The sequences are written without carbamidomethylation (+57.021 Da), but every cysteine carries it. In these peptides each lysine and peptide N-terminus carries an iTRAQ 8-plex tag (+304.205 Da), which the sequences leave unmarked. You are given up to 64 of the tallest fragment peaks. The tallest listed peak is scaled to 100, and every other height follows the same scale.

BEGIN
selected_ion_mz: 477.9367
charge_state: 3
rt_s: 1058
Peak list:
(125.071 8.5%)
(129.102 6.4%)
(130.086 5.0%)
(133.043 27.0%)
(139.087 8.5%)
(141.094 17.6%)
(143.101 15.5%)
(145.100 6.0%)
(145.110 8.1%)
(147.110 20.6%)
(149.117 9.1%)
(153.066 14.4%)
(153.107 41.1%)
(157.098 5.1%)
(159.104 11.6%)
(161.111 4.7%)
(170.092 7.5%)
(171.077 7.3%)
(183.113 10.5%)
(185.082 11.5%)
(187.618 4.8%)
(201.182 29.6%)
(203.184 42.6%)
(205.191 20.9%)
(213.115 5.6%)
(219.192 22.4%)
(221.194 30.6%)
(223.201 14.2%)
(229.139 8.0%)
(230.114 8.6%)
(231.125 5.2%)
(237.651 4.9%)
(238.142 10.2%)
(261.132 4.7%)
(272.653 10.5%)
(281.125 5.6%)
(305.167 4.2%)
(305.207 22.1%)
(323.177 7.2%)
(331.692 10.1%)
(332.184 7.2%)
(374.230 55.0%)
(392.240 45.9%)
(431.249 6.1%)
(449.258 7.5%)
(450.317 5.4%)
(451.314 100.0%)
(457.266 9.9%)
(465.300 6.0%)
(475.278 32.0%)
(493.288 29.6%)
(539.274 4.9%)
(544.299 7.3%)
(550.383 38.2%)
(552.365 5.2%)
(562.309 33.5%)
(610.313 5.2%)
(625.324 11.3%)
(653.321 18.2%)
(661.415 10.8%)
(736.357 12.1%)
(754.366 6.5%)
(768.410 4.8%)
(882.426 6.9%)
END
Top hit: STCTQVK
Confidence: confident
PTMs: only the fixed ones
Precursor mass error: -9.1 ppm
Cleavages seen: 6 of 6
Measured neutral mass: 1430.788 Da
Order not fixed by the main ion series: none
Peak identities: 451.314 is y1, 550.383 is y2, 392.240 is b1, 493.288 is b2, 653.321 is b3, 754.366 is b4, 882.426 is b5, 661.415 is y3-NH3, 475.278 is b2-H2O, 736.357 is b4-H2O, 465.300 is a2, 625.324 is a3, 133.043 is immonium C(cam)

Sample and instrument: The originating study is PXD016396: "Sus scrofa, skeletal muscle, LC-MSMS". The sample is from Sus scrofa domesticus. Sample conditions: run type: fraction series; strain: Duroc x Landrace x Large White crossbred; material: longissimus dorsi skeletal muscle; multiplexed diets: control (1.31% lysine), lysine deficiency (0.83% lysine), lysine rescue, pooled reference; fraction: 10. Digested with trypsin. MS/MS on Orbitrap Fusion, fragmentation by HCD.